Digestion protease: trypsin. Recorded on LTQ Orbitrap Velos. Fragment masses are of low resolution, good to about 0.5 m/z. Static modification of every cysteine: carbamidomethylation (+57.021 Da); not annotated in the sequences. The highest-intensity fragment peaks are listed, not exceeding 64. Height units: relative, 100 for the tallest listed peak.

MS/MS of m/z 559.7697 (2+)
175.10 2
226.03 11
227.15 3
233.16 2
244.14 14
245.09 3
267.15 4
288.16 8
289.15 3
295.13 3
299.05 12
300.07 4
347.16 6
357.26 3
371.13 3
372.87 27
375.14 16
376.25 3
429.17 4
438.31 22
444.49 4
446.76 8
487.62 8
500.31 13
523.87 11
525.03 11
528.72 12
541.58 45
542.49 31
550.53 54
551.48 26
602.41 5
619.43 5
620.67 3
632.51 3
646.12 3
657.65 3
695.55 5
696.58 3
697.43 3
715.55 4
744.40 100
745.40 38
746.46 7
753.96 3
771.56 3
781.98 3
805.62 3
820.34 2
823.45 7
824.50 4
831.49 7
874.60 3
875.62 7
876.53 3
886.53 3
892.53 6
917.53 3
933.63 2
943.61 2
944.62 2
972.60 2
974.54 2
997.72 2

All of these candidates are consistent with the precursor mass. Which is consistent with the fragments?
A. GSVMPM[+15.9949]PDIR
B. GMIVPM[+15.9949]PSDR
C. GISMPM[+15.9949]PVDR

Answer: A

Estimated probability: 99%
Peak identities: y1+ (175.10); b3-H2O+ (226.03); b3+ (244.14); y2+ (288.16); a4+ (347.16); b4-H2O+ (357.26); y6++ (372.87); b4+ (375.14); b4+ 13C (376.25); y7++ (438.31); y4+ (500.31); prec-H2O++ (550.53); b6+ (619.43); y6+ (744.40); y6+ 13C (745.40); b8+ (831.49); y8+ (974.54)